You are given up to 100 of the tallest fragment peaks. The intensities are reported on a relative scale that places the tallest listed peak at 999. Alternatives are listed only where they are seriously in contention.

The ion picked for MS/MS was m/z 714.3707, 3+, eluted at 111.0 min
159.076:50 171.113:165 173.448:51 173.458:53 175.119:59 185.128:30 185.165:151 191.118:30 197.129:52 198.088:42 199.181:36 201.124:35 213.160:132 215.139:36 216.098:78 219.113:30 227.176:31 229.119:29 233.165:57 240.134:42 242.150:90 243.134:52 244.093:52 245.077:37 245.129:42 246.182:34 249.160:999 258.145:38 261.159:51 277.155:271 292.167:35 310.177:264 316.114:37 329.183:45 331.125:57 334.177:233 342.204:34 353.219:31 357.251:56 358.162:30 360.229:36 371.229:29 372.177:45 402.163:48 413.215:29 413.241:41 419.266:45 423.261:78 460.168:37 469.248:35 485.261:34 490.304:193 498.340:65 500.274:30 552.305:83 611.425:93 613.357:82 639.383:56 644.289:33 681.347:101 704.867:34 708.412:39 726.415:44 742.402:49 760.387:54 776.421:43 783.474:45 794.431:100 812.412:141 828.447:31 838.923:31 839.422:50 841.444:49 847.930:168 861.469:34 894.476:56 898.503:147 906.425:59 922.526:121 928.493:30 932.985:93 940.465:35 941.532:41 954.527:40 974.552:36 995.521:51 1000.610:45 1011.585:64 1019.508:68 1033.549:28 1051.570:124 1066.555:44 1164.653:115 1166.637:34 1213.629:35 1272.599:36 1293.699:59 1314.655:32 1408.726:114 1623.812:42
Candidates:
* YLGIASQDELEKLEELYK (99%)
Calculated mass: 2140.0940 Da; Error: -1.7 ppm; Intensity explained: 61%; Cleavages seen: 14 of 17; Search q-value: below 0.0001; Protein: Thioredoxin family protein (HMPREF0397_0930, D5RCJ5); Residues: 17-34; Protein's organism: Fusobacterium nucleatum; Neutral mass: 2140.090 Da
Assignments:
310.177: y2
423.261: y3
552.305: y4
681.347: y5
794.431: y6
922.526: y7
1051.570: y8
1164.653: y9
1293.699: y10
1408.726: y11
704.867: y11++
1623.812: y13
812.412: y13++
847.930: y14++
932.985: y16++
277.155: b2
334.177: b3
292.167: y2-H2O
776.421: y6-H2O
760.387: y12-NH3++
838.923: y14-H2O++
839.422: y14-NH3++
249.160: a2
159.076: internal-AS
171.113: internal-LG
185.128: internal-IA
198.088: internal-SQ-H2O
215.139: internal-EL-CO
216.098: internal-SQ
240.134: internal-EK-H2O
242.150: internal-GIA
243.134: internal-EL
244.093: internal-QD
245.077: internal-DE
258.145: internal-EK
329.183: internal-GIAS
331.125: internal-SQD
353.219: internal-LEK-H2O
358.162: internal-DEL
371.229: internal-LEK
372.177: internal-ELE
402.163: internal-ASQD
460.168: internal-SQDE
485.261: internal-LEEL
500.274: internal-ELEK
Likely also present: VLFATGEAFPFVK (2+, m/z 713.39): b2 213.160, y2 246.182, b3 360.229, y4 490.304, y6 708.412, y8 894.476, y9 995.521, y10 1066.555, y11 1213.629

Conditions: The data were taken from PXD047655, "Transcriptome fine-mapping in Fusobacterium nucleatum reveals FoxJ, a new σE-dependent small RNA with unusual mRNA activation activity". Source organism: Fusobacterium nucleatum subsp. nucleatum ATCC 23726. The sample: strain: ATCC 23726; material: cells; genome: NZ_CP028109.1. Protease for the digest: trypsin. The mass spectrometer used was Orbitrap Fusion, with HCD as the fragmentation method.